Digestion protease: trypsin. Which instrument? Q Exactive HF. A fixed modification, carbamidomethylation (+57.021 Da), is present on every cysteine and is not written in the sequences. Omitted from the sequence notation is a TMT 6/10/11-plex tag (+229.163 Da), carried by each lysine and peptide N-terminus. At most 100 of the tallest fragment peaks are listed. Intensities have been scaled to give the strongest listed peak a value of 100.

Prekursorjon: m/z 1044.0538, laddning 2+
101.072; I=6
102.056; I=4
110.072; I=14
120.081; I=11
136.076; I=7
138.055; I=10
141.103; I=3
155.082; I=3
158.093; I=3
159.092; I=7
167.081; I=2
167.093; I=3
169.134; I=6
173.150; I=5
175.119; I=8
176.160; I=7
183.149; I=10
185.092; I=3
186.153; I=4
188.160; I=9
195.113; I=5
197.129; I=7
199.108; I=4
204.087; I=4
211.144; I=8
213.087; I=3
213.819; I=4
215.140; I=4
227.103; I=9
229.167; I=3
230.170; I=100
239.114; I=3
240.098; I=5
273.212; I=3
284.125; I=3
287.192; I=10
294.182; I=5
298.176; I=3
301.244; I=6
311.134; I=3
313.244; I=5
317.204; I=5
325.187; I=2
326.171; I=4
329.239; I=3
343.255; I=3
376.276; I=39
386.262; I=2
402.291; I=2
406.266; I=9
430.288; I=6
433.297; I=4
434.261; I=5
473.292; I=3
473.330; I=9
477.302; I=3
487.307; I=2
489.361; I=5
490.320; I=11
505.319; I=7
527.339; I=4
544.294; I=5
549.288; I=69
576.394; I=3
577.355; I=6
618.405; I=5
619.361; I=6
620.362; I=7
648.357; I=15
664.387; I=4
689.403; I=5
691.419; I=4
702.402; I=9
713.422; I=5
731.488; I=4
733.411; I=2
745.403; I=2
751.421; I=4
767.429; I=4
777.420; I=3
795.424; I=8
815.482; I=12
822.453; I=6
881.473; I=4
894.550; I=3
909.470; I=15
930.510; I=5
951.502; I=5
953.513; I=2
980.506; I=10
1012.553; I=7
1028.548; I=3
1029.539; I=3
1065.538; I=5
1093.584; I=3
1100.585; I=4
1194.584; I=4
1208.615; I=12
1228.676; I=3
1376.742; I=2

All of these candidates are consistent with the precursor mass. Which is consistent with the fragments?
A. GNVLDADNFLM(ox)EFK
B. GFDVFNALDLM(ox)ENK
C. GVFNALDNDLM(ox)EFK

The peptide is GFDVFNALDLM(ox)ENK (B).

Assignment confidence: almost certain, 99%
Ions assigned:
y1	376.276
y2	490.320
y3	619.361
b1	287.192
b2	434.261
b3	549.288
b4	648.357
b5	795.424
b6	909.470
b7	980.506
b8	1093.584
b9	1208.615
y2-NH3	473.292
y4-CH4SO	702.402
y5-CH4SO	815.482
y6-CH4SO	930.510
y9-CH4SO	1228.676
b5-H2O	777.420
a2	406.266
a4	620.362
a5	767.429
a6	881.473
imm E	102.056
imm F	120.081
whole tag	230.170